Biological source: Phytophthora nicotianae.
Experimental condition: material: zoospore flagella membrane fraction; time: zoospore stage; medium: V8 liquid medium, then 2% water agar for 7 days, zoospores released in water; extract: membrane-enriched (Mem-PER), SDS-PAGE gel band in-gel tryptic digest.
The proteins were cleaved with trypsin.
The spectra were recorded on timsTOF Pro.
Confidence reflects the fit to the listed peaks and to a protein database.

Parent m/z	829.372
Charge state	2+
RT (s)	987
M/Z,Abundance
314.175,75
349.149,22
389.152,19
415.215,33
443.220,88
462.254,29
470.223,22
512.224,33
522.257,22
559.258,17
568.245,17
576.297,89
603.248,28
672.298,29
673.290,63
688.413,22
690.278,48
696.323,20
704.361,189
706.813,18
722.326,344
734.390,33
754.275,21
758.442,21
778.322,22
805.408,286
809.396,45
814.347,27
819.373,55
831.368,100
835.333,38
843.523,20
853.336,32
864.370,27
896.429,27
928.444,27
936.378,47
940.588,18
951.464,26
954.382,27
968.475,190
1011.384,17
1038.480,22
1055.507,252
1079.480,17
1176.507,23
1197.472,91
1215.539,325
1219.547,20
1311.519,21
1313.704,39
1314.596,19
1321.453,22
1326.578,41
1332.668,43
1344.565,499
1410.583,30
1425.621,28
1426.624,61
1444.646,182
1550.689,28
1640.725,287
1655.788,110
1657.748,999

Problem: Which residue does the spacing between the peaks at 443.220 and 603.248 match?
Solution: The match is cysteine (C) with carbamidomethylation: gap 160.028, residue mass 160.031.

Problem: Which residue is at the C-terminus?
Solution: K, lysine.

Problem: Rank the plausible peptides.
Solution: DVVEC[Carbamidomethyl]SYTQNDVTK (very strong)

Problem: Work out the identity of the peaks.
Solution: 314.175 is b3 | 389.152 is internal-VEC[Carbamidomethyl] | 443.220 is b4 | 462.254 is y4 | 576.297 is y5 | 603.248 is b5 | 690.278 is b6 | 704.361 is y6 | 722.326 is y12^2 | 805.408 is y7 | 835.333 is b7-H2O | 853.336 is b7 | 936.378 is b8-H2O | 954.382 is b8 | 968.475 is y8 | 1038.480 is y9-NH3 | 1055.507 is y9 | 1215.539 is y10 | 1311.519 is b11 | 1326.578 is y11-H2O | 1344.565 is y11 | 1410.583 is b12 | 1425.621 is y12-H2O | 1426.624 is y12-NH3 | 1657.748 is p